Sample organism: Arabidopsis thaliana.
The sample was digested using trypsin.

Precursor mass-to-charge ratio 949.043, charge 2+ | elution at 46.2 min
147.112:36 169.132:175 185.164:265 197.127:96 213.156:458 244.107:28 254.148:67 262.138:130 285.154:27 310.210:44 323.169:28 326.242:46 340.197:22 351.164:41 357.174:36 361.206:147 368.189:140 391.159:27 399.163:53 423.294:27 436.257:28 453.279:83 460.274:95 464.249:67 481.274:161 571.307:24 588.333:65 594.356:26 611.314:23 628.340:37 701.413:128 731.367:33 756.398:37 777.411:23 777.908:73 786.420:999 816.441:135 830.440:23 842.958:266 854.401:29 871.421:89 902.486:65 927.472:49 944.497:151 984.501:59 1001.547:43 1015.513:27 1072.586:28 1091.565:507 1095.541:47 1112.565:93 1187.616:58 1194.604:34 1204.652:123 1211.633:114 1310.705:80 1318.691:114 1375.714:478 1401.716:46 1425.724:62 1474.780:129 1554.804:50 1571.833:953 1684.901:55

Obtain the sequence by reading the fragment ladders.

Taking the precursor at m/z 949.043 with its charge of 2+, we get a neutral mass of 1896.071 Da.

The y series is read from the C-terminus and starts from water plus a proton (19.018):
y1 147.112: +128.094 = K
y2 262.138: +115.026 = D
y3 361.206: +99.068 = V
y4 460.274: +99.068 = V
y5 588.333: +128.059 = Q
y6 701.413: +113.080 = L/I
y7 816.441: +115.028 = D
y8 944.497: +128.056 = Q
y9 1091.565: +147.068 = F
y10 1204.652: +113.087 = L/I
y11 1318.691: +114.039 = N
y12 1375.714: +57.023 = G
y13 1474.780: +99.066 = V
y14 1571.833: +97.053 = P
y15 1684.901: +113.068 = L/I
Delta (MH+ - last y): 212.18 = a stretch of undetermined residues

The b series goes from the N-terminus, and its starting value is a proton (1.007):
b2 213.156: +212.149 = maybe L/I + V; order not shown
b3 326.242: +113.086 = L/I
b4 423.294: +97.052 = P

Combined: (212.149 Da)LPVGNLFQDLQVVDK. These steps give only the mass of each gap. L is written for L/I.

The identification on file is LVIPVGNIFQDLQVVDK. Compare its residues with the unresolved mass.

Gap 212.149 -> LV (212.152)
The whole peptide comes to 1896.072 Da, against 1896.071 measured.

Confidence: confident
Labelled peaks:
| m/z | ion |
|---|---|
| 786.420 | y14++ |
| 1571.833 | y14 |
| 1091.565 | y9 |
| 1375.714 | y12 |
| 213.156 | b2 |
| 842.958 | y15++ |
| 185.164 | a2 |
| 169.132 | int. PV-CO |
| 481.274 | int. PVGNI |
| 944.497 | y8 |
| 361.206 | y3 |
| 368.189 | int. PVGN |
| 816.441 | y7 |
| 262.138 | y2 |
| 1474.780 | y13 |
| 701.413 | y6 |
| 1204.652 | y10 |
| 1318.691 | y11 |
| 197.127 | int. PV |
| 460.274 | y4 |
| 777.908 | y14-NH3++ |
| 254.148 | int. PVG |
| 588.333 | y5 |
| 1187.616 | y10-NH3 |
| 1684.901 | y15 |
| 1554.804 | y14-NH3 |
| 927.472 | y8-NH3 |
| 326.242 | b3 |
| 310.210 | int. VIP |
| 628.340 | int. PVGNIF |
| 147.112 | y1 |
| 357.174 | int. QDL |
| 391.159 | int. FQD |
| 423.294 | b4 |
| 285.154 | int. GNI |
| 571.307 | y5-NH3 |
| 777.411 | y14-H2O++ |